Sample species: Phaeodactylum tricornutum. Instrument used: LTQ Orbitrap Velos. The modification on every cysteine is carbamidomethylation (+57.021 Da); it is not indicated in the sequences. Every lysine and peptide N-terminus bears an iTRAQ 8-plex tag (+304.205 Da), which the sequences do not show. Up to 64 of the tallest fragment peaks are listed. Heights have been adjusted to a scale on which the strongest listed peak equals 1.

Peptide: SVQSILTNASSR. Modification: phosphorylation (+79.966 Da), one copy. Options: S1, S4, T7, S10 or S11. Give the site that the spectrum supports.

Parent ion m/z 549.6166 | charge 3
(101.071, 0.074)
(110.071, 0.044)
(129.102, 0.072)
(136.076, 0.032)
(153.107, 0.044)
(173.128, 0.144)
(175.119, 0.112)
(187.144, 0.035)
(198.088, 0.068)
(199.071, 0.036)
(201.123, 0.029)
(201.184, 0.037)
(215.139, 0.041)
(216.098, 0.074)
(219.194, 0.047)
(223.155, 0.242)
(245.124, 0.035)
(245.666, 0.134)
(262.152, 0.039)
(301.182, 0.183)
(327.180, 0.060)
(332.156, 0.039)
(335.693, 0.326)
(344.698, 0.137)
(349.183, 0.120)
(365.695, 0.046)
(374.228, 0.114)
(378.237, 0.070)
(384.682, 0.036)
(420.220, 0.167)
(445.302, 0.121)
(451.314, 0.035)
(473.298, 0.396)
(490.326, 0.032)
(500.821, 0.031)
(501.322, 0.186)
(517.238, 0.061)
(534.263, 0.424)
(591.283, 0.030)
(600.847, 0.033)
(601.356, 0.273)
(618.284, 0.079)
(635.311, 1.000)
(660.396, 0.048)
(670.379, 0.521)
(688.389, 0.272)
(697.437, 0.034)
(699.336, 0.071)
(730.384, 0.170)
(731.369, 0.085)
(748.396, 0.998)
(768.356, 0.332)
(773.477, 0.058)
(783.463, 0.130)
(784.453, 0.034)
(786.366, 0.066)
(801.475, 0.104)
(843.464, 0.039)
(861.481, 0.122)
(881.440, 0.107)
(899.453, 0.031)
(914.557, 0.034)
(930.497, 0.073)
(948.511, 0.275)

Evidence: b(3) at 699.336 and y(9) at 948.511. Fits S1. Does not fit S4. S1 fits y(6) at 635.311, y(7) at 748.396 and y(9) at 948.511; the alternative, T7, fails to. A fit to y(5) at 534.263, y(6) at 635.311 and y(7) at 748.396 is obtained with S1 and not with S10. Localized to S1: S(ph)VQSILTNASSR.

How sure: very high, 99%
Assigned peaks: 101.071 is imm Q, 173.128 is internal-SI-CO, 175.119 is y(1), 187.144 is internal-LT-CO, 198.088 is internal-QS-H2O, 201.123 is internal-SI, 215.139 is internal-LT, 216.098 is internal-QS, 245.124 is y(2)-NH3, 262.152 is y(2), 332.156 is y(3)-NH3, 349.183 is y(3), 365.695 is y(7)-H2O 2+, 420.220 is y(4), 473.298 is b(2)-H3PO4, 517.238 is y(5)-NH3, 534.263 is y(5), 601.356 is b(3)-H3PO4, 618.284 is y(6)-NH3, 635.311 is y(6), 688.389 is b(4)-H3PO4, 699.336 is b(3), 730.384 is y(7)-H2O, 731.369 is y(7)-NH3, 748.396 is y(7), 768.356 is b(4)-H2O, 786.366 is b(4), 801.475 is b(5)-H3PO4, 843.464 is y(8)-H2O, 861.481 is y(8), 881.440 is b(5)-H2O, 899.453 is b(5), 914.557 is b(6)-H3PO4, 930.497 is y(9)-H2O, 948.511 is y(9)